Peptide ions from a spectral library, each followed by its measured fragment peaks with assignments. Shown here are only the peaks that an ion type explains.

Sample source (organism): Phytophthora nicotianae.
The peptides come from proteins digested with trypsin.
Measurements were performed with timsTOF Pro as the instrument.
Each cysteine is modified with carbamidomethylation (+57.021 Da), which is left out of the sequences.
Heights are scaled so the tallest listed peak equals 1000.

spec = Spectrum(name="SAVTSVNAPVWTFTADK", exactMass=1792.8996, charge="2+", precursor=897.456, mz_array=[359.199, 428.221, 446.223, 527.289, 545.292, 581.301, 641.327, 642.318, 659.339, 682.340, 712.368, 713.354, 730.374, 768.890, 1064.544, 1135.580, 1249.631, 1348.692, 1435.739, 1519.736, 1536.781, 1635.835], intensity_array=[189, 100, 78, 260, 125, 70, 125, 80, 185, 231, 267, 110, 522, 259, 1000, 348, 890, 127, 205, 82, 115, 277], ion=["b4", "b5-H2O", "b5", "b6-H2O", "b6", "y5", "b7-H2O", "b7-NH3", "b7", "y6", "b8-H2O", "b8-NH3", "b8", "y14(2+)", "y9", "y10", "y11", "y12", "y13", "y14-NH3", "y14", "y15"])
Confidence in the match: 0.99